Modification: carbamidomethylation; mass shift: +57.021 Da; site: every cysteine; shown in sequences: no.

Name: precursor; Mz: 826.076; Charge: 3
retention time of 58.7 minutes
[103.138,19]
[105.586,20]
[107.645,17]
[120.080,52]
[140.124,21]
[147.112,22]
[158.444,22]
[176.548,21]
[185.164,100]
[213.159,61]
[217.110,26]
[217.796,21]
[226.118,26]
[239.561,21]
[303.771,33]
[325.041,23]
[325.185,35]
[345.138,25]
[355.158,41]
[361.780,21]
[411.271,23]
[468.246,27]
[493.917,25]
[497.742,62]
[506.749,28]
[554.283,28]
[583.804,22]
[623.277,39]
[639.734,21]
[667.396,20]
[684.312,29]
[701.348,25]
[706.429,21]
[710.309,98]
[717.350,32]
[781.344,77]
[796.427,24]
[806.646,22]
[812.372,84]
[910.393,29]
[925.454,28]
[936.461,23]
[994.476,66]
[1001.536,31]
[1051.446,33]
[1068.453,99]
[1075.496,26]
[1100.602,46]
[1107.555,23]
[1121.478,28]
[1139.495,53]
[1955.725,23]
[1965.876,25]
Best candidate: VIPAADLSEQISLAGTEASGTGNM[+15.9949]K, 90%
Mods: oxidation on M24; Elemental formula: C103H174N28O40S; Backbone bonds with an ion: 8 of 24; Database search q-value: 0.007
What each peak is:
mz,ion
147.112,y1
185.164,a2
213.159,b2
345.138,internal SEQ
355.158,internal PAAD
468.246,internal PAADL
623.277,y6
710.309,y7
717.350,y8-CH4SO
781.344,y8
910.393,y9
1068.453,y11
1075.496,y22-NH3(2+)
1121.478,y12-H2O
1139.495,y12

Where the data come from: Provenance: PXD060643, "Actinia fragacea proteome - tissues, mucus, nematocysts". The sample under study is from Actinia fragacea. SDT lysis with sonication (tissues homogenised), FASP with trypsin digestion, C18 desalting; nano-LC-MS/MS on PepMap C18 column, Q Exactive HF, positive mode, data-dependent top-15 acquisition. Recorded for this sample: extract: SDT buffer protein extract, trypsin digest. The digestion used trypsin. The experiment used Q Exactive HF as its mass spectrometer.